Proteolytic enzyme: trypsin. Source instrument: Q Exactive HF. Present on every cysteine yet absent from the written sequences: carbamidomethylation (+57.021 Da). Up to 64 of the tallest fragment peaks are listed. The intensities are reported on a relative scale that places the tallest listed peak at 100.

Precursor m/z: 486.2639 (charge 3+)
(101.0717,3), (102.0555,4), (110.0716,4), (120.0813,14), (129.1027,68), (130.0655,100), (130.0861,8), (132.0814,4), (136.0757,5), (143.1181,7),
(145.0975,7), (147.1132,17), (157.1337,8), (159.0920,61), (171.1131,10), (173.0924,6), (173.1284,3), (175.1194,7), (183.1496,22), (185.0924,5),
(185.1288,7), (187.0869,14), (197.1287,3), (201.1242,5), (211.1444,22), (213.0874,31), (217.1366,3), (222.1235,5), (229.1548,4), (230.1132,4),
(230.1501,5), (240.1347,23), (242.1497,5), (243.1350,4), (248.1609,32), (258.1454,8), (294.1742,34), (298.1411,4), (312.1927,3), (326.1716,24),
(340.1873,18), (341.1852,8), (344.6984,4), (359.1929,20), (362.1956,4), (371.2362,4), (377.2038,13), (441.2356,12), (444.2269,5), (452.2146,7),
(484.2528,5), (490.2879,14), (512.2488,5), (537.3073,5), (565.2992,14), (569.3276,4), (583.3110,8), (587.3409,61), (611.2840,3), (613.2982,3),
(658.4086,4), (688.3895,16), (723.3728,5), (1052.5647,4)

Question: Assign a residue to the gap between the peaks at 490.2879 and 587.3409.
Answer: A difference of 97.0530 is observed; it matches proline (P), residue mass 97.0528.

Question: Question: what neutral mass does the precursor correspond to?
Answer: 1455.770 Da, calculated as (m/z − 1.00728) × 3.

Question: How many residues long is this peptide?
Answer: Residues: 12.

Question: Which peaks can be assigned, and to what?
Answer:
102.0555 a1
129.1027 y1-18
130.0861 y1-17
147.1132 y1
159.0920 immonium W
183.1496 PL-28 internal
185.0924 PD-28 internal
211.1444 PL internal
213.0874 PD internal
230.1501 a2
240.1347 b2-18
243.1350 LE internal
248.1609 y2
258.1454 b2
294.1742 y5^2+
312.1927 TPL internal
326.1716 PDL internal
340.1873 PLE internal
341.1852 KPD internal
344.6984 y6^2+
359.1929 y3-18
377.2038 y3
441.2356 TPLE internal
452.2146 b4-18
484.2528 b8^2+
490.2879 y4
512.2488 PDLW internal
565.2992 b5-18
569.3276 y5-18
583.3110 b5
587.3409 y5
613.2982 PDLWT internal
688.3895 y6

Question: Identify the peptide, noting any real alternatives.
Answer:
#1 EKPDLWTPLETK	very high